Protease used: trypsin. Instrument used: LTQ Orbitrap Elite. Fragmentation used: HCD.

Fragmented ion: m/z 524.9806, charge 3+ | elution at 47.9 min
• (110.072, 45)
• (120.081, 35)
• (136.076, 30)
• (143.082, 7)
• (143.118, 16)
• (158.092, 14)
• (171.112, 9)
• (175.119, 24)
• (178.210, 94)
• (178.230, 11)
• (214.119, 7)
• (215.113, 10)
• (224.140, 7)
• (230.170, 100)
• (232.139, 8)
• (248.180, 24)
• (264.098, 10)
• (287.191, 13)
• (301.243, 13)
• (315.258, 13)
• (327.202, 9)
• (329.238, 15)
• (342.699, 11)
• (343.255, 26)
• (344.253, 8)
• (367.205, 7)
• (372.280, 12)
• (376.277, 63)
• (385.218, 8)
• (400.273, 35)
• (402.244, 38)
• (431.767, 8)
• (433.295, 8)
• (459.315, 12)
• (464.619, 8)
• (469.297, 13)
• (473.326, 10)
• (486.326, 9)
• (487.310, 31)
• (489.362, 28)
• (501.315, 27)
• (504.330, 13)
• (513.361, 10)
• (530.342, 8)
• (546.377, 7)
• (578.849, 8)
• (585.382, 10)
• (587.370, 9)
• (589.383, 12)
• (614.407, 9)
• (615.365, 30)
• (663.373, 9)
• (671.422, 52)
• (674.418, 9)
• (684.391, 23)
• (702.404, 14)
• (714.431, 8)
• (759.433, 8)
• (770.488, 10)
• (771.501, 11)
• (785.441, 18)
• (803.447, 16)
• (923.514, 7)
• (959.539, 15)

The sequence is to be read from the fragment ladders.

The precursor's neutral mass is 1571.920 Da, given m/z 524.9806 and charge 3+.

y-ion ladder, read starting at the C-terminus, from H2O plus a proton (19.018):
y1 175.119: +156.101 = R
y2 232.139: +57.020 = G
y4 402.244: +170.105 = maybe A + V, or G + L/I; order not shown
y5 501.315: +99.071 = V
y6 614.407: +113.092 = L/I
y7 671.422: +57.015 = G
y8 770.488: +99.066 = V
Interval from the last y ion to the full peptide (MH+): 802.44 = a gap, not read here

Reading from the N-terminal end, the b series starts at a proton (1.007):
b1 287.191: +286.184 = G with the terminal +229.16
b2 400.273: +113.082 = L/I
b3 487.310: +87.037 = S
b4 615.365: +128.055 = Q
b5 702.404: +87.039 = S
b6 803.447: +101.043 = T
b(n) 959.539: +156.092 = maybe R, or G + V; order not shown

That gives (tmt)-GLSQSTVGLV(170.105 Da)GR; these steps do not settle the rest. L stands for leucine or isoleucine, which have the same mass.

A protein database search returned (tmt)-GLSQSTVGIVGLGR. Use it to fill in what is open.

GL accounts for the 170.105 gap (calc. 170.106).
Total: 1571.920 Da calculated, 1571.920 Da from the precursor.

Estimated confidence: very high, 99%
Fragment annotation: 158.092 is y1-NH3, 175.119 is y1, 215.113 is y2-NH3, 230.170 is cleaved tag, 232.139 is y2, 287.191 is b1, 327.202 is internal GIVG, 372.280 is a2, 385.218 is y4-NH3, 400.273 is b2, 402.244 is y4, 459.315 is a3, 469.297 is b3-H2O, 487.310 is b3, 501.315 is y5, 587.370 is a4, 614.407 is y6, 615.365 is b4, 671.422 is y7, 684.391 is b5-H2O, 702.404 is b5, 770.488 is y8, 785.441 is b6-H2O, 803.447 is b6, 959.539 is b8